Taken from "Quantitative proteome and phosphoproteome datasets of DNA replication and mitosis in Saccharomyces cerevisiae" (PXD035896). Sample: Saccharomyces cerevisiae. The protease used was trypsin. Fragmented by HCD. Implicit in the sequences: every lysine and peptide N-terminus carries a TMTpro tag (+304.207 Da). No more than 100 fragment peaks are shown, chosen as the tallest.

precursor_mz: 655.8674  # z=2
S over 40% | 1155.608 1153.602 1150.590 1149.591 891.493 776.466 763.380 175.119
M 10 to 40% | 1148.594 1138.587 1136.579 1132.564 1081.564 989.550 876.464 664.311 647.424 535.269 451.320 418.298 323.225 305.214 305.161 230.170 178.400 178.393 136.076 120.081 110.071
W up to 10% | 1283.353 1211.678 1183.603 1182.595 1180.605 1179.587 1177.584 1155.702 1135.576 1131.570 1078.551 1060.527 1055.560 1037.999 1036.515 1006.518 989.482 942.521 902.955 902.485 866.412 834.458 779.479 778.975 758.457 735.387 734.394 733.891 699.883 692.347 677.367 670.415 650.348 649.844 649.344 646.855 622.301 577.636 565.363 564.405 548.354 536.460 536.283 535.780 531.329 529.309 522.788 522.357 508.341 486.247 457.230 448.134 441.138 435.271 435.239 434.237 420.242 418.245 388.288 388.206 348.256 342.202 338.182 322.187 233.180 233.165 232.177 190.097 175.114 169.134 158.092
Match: DDEVILFR
Confidence: very strong
Modifications: only the fixed ones | Calculated monoisotopic mass: 1309.7203 Da | Precursor error: -0.0 ppm | Intensity explained: 36% | Protein: 10 kDa heat shock protein, mitochondrial (HSP10, P38910) | Position in protein: 88-95 | Taxon: Saccharomyces cerevisiae | Measured neutral mass: 1309.720 Da | Order not shown by the fragments: none
Matched peaks:
120.081  F immonium
158.092  y1-NH3
175.119  y1
305.161  y2-NH3
305.214  intact tag
322.187  y2
342.202  int EVI
418.245  y3-NH3
420.242  b1
435.271  y3
457.230  int DEVI
531.329  y4-NH3
535.269  b2
548.354  y4
646.855  precursor-H2O++
647.424  y5
664.311  b3
735.387  a4
758.457  y6-H2O
763.380  b4
776.466  y6
876.464  b5
891.493  y7
989.550  b6